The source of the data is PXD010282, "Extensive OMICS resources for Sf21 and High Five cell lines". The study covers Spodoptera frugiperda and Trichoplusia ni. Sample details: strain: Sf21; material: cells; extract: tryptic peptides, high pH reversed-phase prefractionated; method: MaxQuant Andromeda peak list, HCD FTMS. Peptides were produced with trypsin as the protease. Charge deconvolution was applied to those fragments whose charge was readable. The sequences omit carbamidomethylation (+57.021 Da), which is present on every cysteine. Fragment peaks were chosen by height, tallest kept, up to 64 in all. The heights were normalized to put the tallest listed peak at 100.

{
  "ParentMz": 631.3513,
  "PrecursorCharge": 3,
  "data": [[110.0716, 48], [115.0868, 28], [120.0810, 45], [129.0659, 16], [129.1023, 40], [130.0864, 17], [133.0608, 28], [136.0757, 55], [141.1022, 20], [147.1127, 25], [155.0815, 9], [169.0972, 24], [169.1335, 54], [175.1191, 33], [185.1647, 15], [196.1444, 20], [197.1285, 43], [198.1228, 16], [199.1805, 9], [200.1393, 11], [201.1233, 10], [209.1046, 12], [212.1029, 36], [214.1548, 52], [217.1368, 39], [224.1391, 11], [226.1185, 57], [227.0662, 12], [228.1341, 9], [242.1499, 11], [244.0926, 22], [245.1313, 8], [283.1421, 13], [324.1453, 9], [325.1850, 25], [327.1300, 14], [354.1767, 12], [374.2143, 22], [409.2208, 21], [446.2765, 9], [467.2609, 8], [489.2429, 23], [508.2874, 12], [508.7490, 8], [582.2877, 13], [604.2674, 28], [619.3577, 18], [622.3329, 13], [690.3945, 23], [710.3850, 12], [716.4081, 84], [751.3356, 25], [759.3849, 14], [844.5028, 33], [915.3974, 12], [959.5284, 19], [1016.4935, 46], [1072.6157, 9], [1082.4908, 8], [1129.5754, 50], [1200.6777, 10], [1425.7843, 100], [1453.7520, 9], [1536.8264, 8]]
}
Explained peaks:
- y14, 1425.7843
- y6, 716.4081
- internal PGA, 226.1185
- a2, 214.1548
- imm F, 120.0810
- y7, 844.5028
- y1, 175.1191
- y8, 959.5284
- y5, 619.3577
- internal QPG, 283.1421
- internal QPGA, 354.1767
- b2, 242.1499
- b2-18, 224.1391
- y11, 1200.6777
- y9, 1072.6157
- y15-17, 1536.8264
- b4, 467.2609
Peptide matches:
1. QLPQPGAGALDKPPVFTR (near certain)
PTMs: none
Elemental formula: C86H138N24O24
Monoisotopic mass: 1891.0316 Da
Bonds covered: 9 of 17
Taxon: Spodoptera frugiperda